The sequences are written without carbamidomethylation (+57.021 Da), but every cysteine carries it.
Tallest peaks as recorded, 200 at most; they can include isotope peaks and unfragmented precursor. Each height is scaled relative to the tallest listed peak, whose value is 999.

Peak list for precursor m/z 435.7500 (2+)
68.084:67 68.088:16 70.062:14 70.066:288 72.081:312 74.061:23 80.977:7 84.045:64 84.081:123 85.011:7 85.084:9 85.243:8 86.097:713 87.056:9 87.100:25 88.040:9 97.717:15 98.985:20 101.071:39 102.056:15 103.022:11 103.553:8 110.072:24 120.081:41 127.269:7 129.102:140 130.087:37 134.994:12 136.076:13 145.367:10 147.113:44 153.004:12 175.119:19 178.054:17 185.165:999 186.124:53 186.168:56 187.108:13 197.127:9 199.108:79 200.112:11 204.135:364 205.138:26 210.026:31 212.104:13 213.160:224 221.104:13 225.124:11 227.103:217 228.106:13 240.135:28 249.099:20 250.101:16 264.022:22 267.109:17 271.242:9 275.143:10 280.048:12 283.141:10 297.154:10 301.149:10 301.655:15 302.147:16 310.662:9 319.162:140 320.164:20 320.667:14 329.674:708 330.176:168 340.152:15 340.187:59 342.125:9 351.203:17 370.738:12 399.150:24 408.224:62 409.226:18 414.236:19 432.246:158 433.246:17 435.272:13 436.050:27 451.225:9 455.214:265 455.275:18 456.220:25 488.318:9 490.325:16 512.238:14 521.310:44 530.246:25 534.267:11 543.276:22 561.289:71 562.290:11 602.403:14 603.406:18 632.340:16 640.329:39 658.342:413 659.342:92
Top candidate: VIPEIDGK
Confidence in the match: 0.99
Other possibilities: nothing close
Elemental formula: C39H67N9O13 | Calculated monoisotopic mass: 869.4858 Da | Intensity explained: 85% | Backbone bonds with an ion: 6 of 7 | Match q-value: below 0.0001 | Observed mass: 869.485 Da
Labelled peaks: 147.113 = y1, 204.135 = y2, 319.162 = y3, 432.246 = y4, 561.289 = y5, 658.342 = y6, 329.674 = y6++, 213.160 = b2, 129.102 = y1-H2O, 130.087 = y1-NH3, 186.124 = y2-H2O, 187.108 = y2-NH3, 301.149 = y3-H2O, 414.236 = y4-H2O, 543.276 = y5-H2O, 640.329 = y6-H2O, 185.165 = a2, 199.108 = int PE-CO, 227.103 = int PE, 340.187 = int IPE, 455.214 = int PEID, 512.238 = int PEIDG, 70.066 = P immonium, 72.081 = V immonium, 84.045 = E-H2O immonium, 84.081 = K-NH3 immonium, 86.097 = L/I immonium, 88.040 = D immonium, 102.056 = E immonium, 85.084 = K-NH3 immonium iso1, 87.100 = L/I immonium iso1, 186.168 = a2 iso1, 200.112 = int PE-CO iso1, 205.138 = y2 iso1, 228.106 = int PE iso1, 320.164 = y3 iso1, 330.176 = y6++ iso1, 433.246 = y4 iso1, 456.220 = int PEID iso1, 562.290 = y5 iso1, 659.342 = y6 iso1

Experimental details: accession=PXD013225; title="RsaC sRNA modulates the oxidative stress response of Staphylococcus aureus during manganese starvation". Taxon: Staphylococcus aureus. Sample conditions: material: cytoplasmic proteins; method: label-free nanoLC-MS/MS. Peptides were generated by digestion with trypsin.